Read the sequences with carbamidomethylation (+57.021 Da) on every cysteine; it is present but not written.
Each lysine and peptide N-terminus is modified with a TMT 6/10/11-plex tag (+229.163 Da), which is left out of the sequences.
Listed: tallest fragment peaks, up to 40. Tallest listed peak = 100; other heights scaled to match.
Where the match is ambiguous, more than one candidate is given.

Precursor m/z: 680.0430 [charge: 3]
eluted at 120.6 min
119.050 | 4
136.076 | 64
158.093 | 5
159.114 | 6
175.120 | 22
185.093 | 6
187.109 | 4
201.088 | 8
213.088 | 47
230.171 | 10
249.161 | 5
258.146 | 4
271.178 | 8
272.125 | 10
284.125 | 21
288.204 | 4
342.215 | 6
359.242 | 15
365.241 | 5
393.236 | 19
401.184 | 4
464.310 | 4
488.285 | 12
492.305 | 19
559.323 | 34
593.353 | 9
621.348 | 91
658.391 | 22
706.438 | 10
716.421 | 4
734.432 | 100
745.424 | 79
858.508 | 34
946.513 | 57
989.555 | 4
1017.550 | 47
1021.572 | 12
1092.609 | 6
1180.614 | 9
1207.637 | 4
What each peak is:
- imm Y, 136.076
- y1-NH3, 158.093
- internal SV-CO, 159.114
- y1, 175.120
- internal PD-CO, 185.093
- internal SV, 187.109
- internal AE, 201.088
- internal PD, 213.088
- intact tag, 230.171
- internal SVA, 258.146
- y2-NH3, 271.178
- internal AEA, 272.125
- internal PDA, 284.125
- y2, 288.204
- y3-NH3, 342.215
- y3, 359.242
- a1, 365.241
- b1, 393.236
- a2, 464.310
- y4, 488.285
- b2, 492.305
- y5, 559.323
- a3, 593.353
- b3, 621.348
- y6, 658.391
- a4, 706.438
- b4-H2O, 716.421
- b4, 734.432
- y7, 745.424
- y8, 858.508
- b6, 946.513
- a7, 989.555
- b7, 1017.550
- y9, 1021.572
- y10, 1092.609
- b8, 1180.614
- y11, 1207.637
Potential peptides: {"YVELPDAYLSVAEALR": 0.99}
PTMs: only the fixed ones
Chemical formula: C91[13C]4H149N20[15N]O28
Error: +4.2 ppm
Explained intensity: 99%
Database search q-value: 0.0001
Protein: CTP synthase (pyrG, Q24MK9)
Protein positions: 299-314
Neutral mass: 2037.107 Da
Order not fixed by the main ion series: none

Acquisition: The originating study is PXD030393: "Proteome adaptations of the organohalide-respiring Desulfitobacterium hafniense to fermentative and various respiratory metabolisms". The sample was obtained from Desulfitobacterium hafniense DCB-2. Sample conditions: strain: DCB-2; material: cells; extract: OFF-Gel peptide fraction; fraction: 01. Proteolysis was carried out with trypsin. Instrument: Orbitrap Fusion Lumos, HCD.